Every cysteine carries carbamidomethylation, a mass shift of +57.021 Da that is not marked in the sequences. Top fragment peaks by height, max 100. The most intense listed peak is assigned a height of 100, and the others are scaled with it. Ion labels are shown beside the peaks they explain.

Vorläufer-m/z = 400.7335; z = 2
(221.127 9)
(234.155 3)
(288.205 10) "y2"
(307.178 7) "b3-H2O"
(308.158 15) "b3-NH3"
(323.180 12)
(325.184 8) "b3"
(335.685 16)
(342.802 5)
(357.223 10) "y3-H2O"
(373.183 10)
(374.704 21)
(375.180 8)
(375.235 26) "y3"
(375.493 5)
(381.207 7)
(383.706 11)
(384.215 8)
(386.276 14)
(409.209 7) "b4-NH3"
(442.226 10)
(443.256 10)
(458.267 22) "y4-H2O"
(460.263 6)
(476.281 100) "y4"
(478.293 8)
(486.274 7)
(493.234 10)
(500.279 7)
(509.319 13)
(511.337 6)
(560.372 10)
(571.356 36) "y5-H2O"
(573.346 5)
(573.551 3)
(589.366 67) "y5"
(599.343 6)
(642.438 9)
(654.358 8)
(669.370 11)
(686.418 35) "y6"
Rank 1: NPLTSIR
P(correct): 0.50
Other candidates: NPLTSLR, probability 0.50
These differ only by I and L, which have the same mass.

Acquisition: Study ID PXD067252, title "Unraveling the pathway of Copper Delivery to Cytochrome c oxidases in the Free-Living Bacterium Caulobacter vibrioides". The sample is from Caulobacter vibrioides NA1000. Conditions of this sample: strain: NA1000; material: whole cells. The digesting enzyme was trypsin. The instrument used was timsTOF Pro.